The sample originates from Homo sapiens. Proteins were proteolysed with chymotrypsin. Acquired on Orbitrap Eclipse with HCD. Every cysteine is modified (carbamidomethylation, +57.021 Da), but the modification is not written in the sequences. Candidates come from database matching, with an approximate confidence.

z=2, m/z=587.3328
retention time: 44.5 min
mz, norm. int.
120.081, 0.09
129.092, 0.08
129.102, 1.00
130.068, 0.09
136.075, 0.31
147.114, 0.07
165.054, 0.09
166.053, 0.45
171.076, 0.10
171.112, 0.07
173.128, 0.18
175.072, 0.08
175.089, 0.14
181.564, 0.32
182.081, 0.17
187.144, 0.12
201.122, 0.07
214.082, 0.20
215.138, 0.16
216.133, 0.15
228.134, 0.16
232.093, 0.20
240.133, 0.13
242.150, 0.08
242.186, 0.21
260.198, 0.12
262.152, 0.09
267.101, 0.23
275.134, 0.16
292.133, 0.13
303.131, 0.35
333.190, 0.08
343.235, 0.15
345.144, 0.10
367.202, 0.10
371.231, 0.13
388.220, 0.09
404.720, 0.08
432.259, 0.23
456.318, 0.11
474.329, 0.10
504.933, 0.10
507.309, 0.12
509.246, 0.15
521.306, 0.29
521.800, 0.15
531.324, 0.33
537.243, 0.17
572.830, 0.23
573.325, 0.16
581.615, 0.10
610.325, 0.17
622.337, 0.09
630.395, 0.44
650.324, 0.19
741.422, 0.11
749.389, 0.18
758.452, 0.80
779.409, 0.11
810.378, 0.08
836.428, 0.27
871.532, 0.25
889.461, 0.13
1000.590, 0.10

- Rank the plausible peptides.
  SSGAIQVVVASR [confident, 99%]

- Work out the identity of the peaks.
  y2 +SR 262.152, y3 +A 333.190, y4 +V 432.259, y5 +V 531.324, y6 +V 630.395, y7 +Q 758.452, y8 +I 871.532, b2 +SS 175.072, b3 +G 232.093, b4 +A 303.131, y7-NH3 741.422, b3-H2O 214.082, a4 275.134, int(GAI) 242.150

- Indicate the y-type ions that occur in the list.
  y2, y3, y4, y5, y6, y7 and y8.

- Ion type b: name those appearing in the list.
  b2, b3 and b4.